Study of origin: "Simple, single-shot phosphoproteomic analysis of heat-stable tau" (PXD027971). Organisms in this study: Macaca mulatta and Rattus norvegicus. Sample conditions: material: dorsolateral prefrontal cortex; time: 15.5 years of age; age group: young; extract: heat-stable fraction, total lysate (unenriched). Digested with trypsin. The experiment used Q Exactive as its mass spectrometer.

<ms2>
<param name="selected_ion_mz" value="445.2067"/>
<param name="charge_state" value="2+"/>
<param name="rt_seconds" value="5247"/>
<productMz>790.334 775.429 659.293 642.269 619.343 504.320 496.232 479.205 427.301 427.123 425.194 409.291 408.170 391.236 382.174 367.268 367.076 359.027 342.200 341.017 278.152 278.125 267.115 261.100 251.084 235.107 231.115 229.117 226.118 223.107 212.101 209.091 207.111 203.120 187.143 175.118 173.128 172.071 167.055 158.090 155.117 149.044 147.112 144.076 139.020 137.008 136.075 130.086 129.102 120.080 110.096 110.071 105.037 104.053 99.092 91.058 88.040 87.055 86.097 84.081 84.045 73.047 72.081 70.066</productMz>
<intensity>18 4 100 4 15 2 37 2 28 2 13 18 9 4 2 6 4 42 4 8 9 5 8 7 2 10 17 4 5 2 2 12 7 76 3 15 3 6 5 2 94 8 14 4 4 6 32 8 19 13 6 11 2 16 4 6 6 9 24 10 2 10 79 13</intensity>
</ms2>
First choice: VMYAFCR (99%)
Chemical formula: C40H60N10O9S2
Theoretical neutral mass: 888.3986 Da
Bonds covered: 6 of 6
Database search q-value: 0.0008
Residues whose order the peaks leave open: none
Explained peaks:
- 72.081: Imm-V
- 104.053: Imm-M
- 120.080: Imm-F
- 136.075: Imm-Y
- 158.090: y1-NH3
- 175.118: y1
- 203.120: a2
- 207.111: int(YA-CO)
- 231.115: b2
- 235.107: int(YA)
- 251.084: int(FC)
- 261.100: y2-NH3
- 278.125: y2
- 382.174: int(YAF)
- 408.170: y3-NH3
- 425.194: y3
- 479.205: y4-NH3
- 496.232: y4
- 642.269: y5-NH3
- 659.293: y5
- 790.334: y6